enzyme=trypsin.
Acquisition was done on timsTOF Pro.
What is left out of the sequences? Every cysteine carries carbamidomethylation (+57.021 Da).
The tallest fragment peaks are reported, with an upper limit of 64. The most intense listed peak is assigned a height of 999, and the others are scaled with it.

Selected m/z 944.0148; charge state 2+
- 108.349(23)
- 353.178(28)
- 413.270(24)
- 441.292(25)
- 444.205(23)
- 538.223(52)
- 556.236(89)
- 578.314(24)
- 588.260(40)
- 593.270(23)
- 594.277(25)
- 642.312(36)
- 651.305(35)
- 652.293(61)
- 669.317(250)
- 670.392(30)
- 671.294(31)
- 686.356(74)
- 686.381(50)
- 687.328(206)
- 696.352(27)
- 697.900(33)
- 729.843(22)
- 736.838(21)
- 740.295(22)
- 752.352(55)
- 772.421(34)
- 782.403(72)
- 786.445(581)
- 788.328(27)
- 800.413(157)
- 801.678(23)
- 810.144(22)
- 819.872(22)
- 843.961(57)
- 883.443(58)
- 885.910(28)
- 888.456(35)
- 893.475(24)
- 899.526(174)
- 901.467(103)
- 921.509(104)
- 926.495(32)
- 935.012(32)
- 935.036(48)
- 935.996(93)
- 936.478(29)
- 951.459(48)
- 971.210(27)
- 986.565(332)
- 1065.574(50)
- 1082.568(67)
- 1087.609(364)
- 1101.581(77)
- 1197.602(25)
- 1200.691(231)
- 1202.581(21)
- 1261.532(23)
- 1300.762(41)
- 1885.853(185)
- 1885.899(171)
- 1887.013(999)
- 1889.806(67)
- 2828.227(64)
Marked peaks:
444.205 b(4)
588.260 b(6)
669.317 b(7)-H2O
687.328 b(7)
772.421 a(8)
782.403 b(8)-H2O
786.445 y(7)
800.413 b(8)
843.961 y(16)²⁺
883.443 b(9)-H2O
899.526 y(8)
901.467 b(9)
935.012 p-H2O²⁺
986.565 y(9)
1087.609 y(10)
1101.581 b(11)
1200.691 y(11)
1887.013 p
Peptide: LSQDGSVLTSLPLNSLSR
Confidence in the match: probable, 90%
Modifications: none
Elemental formula: C80H139N23O29
Error: +2.2 ppm
Share of listed intensity explained: 65%
Bond coverage: 8 of 17
Order taken from the database: L1-S2, Q3-D4, G5-S6, P12-R18